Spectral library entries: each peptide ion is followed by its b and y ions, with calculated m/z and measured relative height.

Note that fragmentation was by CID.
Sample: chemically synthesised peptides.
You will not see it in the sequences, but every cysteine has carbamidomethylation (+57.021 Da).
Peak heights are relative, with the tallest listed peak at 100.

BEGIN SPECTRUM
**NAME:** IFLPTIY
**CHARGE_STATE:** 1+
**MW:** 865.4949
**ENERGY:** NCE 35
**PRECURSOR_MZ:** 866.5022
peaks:
295.1652 <4> (y2)
374.2438 <3> (b3)
396.2129 <2> (y3)
493.2657 <72> (y4)
572.3442 <18> (b5)
606.3497 <15> (y5)
685.4283 <100> (b6)
753.4182 <1> (y6)
END SPECTRUM

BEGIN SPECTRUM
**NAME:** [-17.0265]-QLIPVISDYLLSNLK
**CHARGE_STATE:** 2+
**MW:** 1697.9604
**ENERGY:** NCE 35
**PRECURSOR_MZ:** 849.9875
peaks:
338.2074 <1> (b3)
374.2398 <5> (y3)
425.7553 <1> (y7^2)
435.2602 <2> (b4)
461.2718 <13> (y4)
526.7848 <4> (y9^2)
534.3286 <16> (b5)
574.3559 <7> (y5)
647.4127 <13> (b6)
681.3874 <100> (y12^2)
687.4399 <4> (y6)
734.4447 <2> (b7)
737.9294 <22> (y13^2)
794.4714 <6> (y14^2)
965.5302 <4> (y8)
1012.5350 <2> (b9)
1052.5623 <36> (y9)
1125.6190 <5> (b10)
1165.6464 <17> (y10)
1238.7031 <8> (b11)
1325.7351 <4> (b12)
1361.7675 <5> (y12)
1474.8516 <4> (y13)
1552.8622 <1> (b14)
END SPECTRUM

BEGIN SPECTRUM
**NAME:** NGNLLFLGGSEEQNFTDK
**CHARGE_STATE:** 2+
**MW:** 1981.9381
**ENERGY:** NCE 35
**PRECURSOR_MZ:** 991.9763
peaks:
363.1874 <5> (y3)
399.1987 <5> (b4)
510.2558 <4> (y4)
512.2827 <5> (b5)
624.2988 <11> (y5)
659.3511 <6> (b6)
736.3386 <2> (y13^2)
752.3574 <7> (y6)
772.4352 <8> (b7)
829.4567 <4> (b8)
849.4227 <5> (y15^2)
881.4000 <11> (y7)
886.4781 <2> (b9)
906.4442 <2> (y16^2)
934.9549 <3> (y17^2)
973.5101 <4> (b10)
1010.4425 <10> (y8)
1097.4746 <14> (y9)
1102.5527 <3> (b11)
1154.4960 <34> (y10)
1211.5175 <100> (y11)
1231.5953 <4> (b12)
1324.6016 <47> (y12)
1359.6539 <5> (b13)
1471.6699 <48> (y13)
1473.6969 <6> (b14)
1584.7540 <13> (y14)
1620.7653 <7> (b15)
1697.8381 <3> (y15)
1721.8130 <2> (b16)
1836.8398 <3> (b17)
END SPECTRUM

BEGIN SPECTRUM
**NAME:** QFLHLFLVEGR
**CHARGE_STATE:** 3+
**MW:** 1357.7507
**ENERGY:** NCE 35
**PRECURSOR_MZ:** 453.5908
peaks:
230.6293 <33> (y4^2)
232.1404 <42> (y2)
287.1714 <17> (y5^2)
361.1830 <100> (y3)
393.7185 <17> (b6^2)
417.2476 <17> (y7^2)
460.2514 <75> (y4)
485.7771 <17> (y8^2)
542.3191 <33> (y9^2)
573.3355 <58> (y5)
720.4039 <17> (y6)
END SPECTRUM

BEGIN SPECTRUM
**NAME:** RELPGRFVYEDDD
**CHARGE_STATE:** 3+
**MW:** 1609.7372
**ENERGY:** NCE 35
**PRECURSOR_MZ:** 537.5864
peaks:
249.0717 <5> (y2)
286.1510 <1> (b2)
355.2088 <5> (b6^2)
364.0987 <8> (y3)
428.7430 <4> (b7^2)
478.2773 <73> (b8^2)
493.1413 <26> (y4)
496.2878 <2> (b4)
529.7249 <7> (y8^2)
559.8089 <25> (b9^2)
606.7620 <2> (y10^2)
624.3302 <56> (b10^2)
656.2046 <31> (y5)
663.3041 <2> (y11^2)
681.8437 <31> (b11^2)
739.3572 <100> (b12^2)
755.2730 <5> (y6)
902.3414 <4> (y7)
END SPECTRUM